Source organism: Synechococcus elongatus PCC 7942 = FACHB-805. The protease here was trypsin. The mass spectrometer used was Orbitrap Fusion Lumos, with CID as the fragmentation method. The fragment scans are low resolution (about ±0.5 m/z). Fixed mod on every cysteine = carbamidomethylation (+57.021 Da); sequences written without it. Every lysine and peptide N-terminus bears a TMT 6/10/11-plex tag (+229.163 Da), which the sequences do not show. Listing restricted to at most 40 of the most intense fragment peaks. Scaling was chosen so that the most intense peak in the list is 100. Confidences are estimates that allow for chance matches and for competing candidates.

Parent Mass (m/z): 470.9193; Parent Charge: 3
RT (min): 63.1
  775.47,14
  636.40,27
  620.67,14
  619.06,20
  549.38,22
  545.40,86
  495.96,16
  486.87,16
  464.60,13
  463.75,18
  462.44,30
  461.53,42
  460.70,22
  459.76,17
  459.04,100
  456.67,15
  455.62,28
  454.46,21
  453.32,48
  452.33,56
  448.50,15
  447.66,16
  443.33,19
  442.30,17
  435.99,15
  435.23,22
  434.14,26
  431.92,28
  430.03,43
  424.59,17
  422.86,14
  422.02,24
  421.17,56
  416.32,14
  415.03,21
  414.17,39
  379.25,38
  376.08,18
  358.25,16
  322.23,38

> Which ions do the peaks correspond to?
- y2 +FR, 322.23
- y3 +V, 421.17
- y4 +Q, 549.38
- y5 +S, 636.40
- b2 +SV, 416.32
- b5 +ETE, 775.47
- b6²⁺ +S, 431.92
- b7²⁺ +Q, 495.96
- b9²⁺ +VF, 619.06
- b5-H2O²⁺, 379.25
- b3 or b8²⁺, 545.40

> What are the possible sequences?
SVETESQVFR
Estimated confidence: 99%

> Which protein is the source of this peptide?
Aminopeptidase N (Synpcc7942_1136, Q31P53), residues 511 to 520; the same sequence is also encoded elsewhere (other genes: 1).

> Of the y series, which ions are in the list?
y2, y3, y4 and y5.

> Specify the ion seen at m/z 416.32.
That peak, m/z 416.32, is b2: the first 2 residues (SV), charge 1+.

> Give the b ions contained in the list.
b2, b5, b6, b7 and b9.